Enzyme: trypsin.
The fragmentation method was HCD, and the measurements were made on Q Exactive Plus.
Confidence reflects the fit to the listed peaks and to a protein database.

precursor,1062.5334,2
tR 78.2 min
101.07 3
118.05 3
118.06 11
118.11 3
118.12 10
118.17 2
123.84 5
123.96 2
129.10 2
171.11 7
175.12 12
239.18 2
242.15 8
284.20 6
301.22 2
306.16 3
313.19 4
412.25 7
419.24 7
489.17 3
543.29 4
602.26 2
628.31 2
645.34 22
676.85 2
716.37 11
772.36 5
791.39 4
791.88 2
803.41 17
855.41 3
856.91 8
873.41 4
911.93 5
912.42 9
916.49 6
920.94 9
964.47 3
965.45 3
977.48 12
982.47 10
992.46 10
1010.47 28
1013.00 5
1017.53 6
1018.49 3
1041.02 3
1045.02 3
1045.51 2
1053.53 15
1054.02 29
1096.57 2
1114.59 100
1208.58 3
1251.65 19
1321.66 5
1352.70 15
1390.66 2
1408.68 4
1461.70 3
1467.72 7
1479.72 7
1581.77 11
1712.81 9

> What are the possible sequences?
1) VAIQMNDTHPTLSAPELMR, high

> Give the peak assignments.
* 1114.59 = y10
* 1054.02 = precursor-NH3 2+
* 1010.47 = b9
* 645.34 = y5
* 1251.65 = y11
* 803.41 = y7
* 1352.70 = y12
* 1053.53 = precursor-H2O 2+
* 977.48 = y17 2+
* 175.12 = y1
* 1581.77 = y14
* 716.37 = y6
* 982.47 = a9
* 992.46 = b9-H2O
* 912.42 = y16-NH3 2+
* 1712.81 = y15
* 920.94 = y16 2+
* 856.91 = y15 2+
* 242.15 = int IQ
* 1479.72 = b14
* 1467.72 = y13
* 412.25 = b4
* 171.11 = b2
* 419.24 = y3
* 916.49 = y8
* 1017.53 = y9
* 284.20 = b3
* 772.36 = b7
* 1321.66 = b12
* 1013.00 = y18 2+
* 911.93 = y16-H2O 2+
* 873.41 = b8
* 791.39 = y14 2+
* 1408.68 = b13
* 313.19 = int AIQ
* 543.29 = b5
* 1208.58 = b11
* 489.17 = int QMND
* 306.16 = y2
* 101.07 = Imm-Q
* 1096.57 = y10-H2O
* 676.85 = y12 2+
* 628.31 = y5-NH3

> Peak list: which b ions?
b2, b3, b4, b5, b7, b8, b9, b11, b12, b13 and b14.